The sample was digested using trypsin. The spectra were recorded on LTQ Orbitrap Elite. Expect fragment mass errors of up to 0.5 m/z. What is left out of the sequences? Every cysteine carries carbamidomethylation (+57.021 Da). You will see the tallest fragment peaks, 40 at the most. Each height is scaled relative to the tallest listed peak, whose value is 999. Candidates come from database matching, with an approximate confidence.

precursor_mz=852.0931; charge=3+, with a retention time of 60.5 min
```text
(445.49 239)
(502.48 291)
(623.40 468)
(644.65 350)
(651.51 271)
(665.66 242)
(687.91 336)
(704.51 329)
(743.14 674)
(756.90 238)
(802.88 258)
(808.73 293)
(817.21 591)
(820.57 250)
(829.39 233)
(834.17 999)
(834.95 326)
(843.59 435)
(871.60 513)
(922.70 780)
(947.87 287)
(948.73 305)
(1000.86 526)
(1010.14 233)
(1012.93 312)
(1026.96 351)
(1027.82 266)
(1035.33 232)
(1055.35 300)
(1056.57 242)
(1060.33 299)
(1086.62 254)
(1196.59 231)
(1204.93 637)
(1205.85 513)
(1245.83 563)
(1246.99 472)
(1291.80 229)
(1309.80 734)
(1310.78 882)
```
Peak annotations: y(4)+ = 445.49, y(5)+ = 502.48, y(11)++ = 623.40, y(6)+ = 665.66, b(15)++ = 817.21, y(8)+ = 922.70, y(17)++ = 948.73, y(18)++ = 1012.93, b(18)++ = 1026.96, b(22)++ = 1204.93, y(11)+ = 1245.83, y(11)+ isotope = 1246.99, b(12)-H2O+ = 1291.80, b(12)+ = 1309.80
Likeliest peptide: IACVSQGSNYTQPLIEQYGAQVK, strong
PTMs: only the fixed ones
Molecular formula: C111H176N30O37S
Monoisotopic mass: 2553.2533 Da
Cleavages seen: 8 of 22
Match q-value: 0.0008
Measured neutral mass: 2553.257 Da
Stretches of unproven order: I1-S5, G7-Q12, P13-I15, E16-Q17, A20-V22